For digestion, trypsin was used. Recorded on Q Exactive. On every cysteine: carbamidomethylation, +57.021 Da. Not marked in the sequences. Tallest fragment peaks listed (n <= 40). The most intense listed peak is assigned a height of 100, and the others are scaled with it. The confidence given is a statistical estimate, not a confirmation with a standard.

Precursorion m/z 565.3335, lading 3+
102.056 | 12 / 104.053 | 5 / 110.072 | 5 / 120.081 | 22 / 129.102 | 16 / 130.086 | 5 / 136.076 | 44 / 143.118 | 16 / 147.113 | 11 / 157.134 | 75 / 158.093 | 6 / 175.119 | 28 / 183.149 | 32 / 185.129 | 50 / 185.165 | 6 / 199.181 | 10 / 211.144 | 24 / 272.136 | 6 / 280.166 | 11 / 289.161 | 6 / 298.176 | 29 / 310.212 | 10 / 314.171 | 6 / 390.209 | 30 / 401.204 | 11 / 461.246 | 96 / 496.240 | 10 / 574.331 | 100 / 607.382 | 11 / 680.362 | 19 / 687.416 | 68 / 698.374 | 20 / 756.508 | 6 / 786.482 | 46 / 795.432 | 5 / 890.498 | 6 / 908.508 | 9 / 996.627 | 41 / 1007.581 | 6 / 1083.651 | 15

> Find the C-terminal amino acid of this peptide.
The residue is arginine (R).

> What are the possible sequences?
ALESPLSPIVILATNR (prob. 99%)

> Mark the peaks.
{"102.056": "E immonium", "157.134": "a2", "158.093": "y1-17", "175.119": "y1", "183.149": "PL-28 internal", "185.129": "b2", "211.144": "PL internal", "272.136": "y2-17", "280.166": "SPL-18 internal", "289.161": "y2", "298.176": "SPL internal", "310.212": "PIV internal", "314.171": "b3", "390.209": "y3", "401.204": "b4", "461.246": "y4", "574.331": "y5", "607.382": "PLSPIV internal", "680.362": "b7-18", "687.416": "y6", "698.374": "b7", "786.482": "y7", "795.432": "b8", "890.498": "b9-18", "908.508": "b9", "996.627": "y9", "1007.581": "b10", "1083.651": "y10"}

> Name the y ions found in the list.
y1, y2, y3, y4, y5, y6, y7, y9 and y10.

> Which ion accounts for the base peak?
The signal at m/z 574.331 is annotated y5: the last 5 residues (LATNR), charge 1+.